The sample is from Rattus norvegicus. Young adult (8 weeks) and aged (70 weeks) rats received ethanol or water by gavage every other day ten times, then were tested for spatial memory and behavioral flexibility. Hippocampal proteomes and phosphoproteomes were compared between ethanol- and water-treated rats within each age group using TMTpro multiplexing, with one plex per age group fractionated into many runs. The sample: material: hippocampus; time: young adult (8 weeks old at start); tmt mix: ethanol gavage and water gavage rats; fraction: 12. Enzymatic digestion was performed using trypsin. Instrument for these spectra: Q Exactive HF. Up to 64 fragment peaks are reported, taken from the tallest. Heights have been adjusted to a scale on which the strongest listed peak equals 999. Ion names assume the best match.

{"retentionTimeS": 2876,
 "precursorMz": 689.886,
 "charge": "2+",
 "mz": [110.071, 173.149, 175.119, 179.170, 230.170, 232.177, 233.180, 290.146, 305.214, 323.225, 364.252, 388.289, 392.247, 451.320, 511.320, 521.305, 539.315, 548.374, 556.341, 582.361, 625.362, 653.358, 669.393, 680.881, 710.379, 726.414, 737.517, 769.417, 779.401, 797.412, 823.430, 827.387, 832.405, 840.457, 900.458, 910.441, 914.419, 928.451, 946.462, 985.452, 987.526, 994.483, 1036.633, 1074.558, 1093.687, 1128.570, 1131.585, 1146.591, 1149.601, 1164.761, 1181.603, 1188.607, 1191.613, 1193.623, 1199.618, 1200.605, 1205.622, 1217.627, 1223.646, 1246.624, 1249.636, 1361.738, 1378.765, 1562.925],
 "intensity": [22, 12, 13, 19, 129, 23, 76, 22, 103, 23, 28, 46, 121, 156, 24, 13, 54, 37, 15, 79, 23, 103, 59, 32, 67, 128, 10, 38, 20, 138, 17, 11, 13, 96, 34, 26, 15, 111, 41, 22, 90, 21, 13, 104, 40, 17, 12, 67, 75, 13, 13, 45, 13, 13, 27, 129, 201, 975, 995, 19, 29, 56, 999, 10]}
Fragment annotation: tag ion = 305.214 | a1 = 364.252 | b1 = 392.247 | y1 = 451.320 | a2 = 511.320 | b2-H2O = 521.305 | b2 = 539.315 | y2 = 582.361 | a3 = 625.362 | b3 = 653.358 | y3 = 669.393 | p-H2O(2+) = 680.881 | b4 = 710.379 | y4 = 726.414 | a5 = 769.417 | b5-H2O = 779.401 | b5 = 797.412 | y5-NH3 = 823.430 | y5 = 840.457 | a6 = 900.458 | b6-H2O = 910.441 | b6 = 928.451 | y6 = 987.526 | p = 1378.765
Interpretation: (tmtpro)-SFNGSMK(tmtpro)
Assignment confidence: confident, 99%
Mods: a TMTpro tag on the N-terminus and a TMTpro tag on K7; Molecular formula: C48[13C]14H101N11[15N]4O17S; Theoretical neutral mass: 1377.7572 Da; Backbone bonds with an ion: 6 of 6; From protein: Ribosyldihydronicotinamide dehydrogenase [quinone] (Nqo2, Q6AY80); Taxon: Rattus norvegicus